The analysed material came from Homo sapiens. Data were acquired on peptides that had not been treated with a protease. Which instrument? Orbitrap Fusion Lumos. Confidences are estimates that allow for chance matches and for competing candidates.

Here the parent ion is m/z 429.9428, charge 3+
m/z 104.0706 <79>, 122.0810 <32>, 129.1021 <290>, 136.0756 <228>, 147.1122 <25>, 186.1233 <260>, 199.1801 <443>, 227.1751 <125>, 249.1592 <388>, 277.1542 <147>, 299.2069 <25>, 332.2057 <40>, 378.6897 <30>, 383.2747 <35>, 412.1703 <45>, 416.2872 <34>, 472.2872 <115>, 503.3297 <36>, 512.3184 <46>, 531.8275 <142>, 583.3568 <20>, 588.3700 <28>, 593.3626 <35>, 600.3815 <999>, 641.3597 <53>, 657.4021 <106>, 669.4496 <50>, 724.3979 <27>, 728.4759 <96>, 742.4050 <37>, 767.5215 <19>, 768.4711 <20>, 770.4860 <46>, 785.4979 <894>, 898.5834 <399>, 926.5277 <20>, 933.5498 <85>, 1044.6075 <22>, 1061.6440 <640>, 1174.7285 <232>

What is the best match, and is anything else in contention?
1. IIYIGKPSLRK (prob. 0.99)

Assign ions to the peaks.
129.1021 is y1-H2O, 136.0756 is Imm-Y, 147.1122 is y1, 186.1233 is internal GK, 199.1801 is a2, 227.1751 is b2, 249.1592 is internal IY-CO, 277.1542 is internal IY, 299.2069 is internal IGK, 583.3568 is y5-NH3, 600.3815 is y5, 728.4759 is y6, 768.4711 is b7-NH3, 785.4979 is b7, 898.5834 is y8, 1061.6440 is y9, 1174.7285 is y10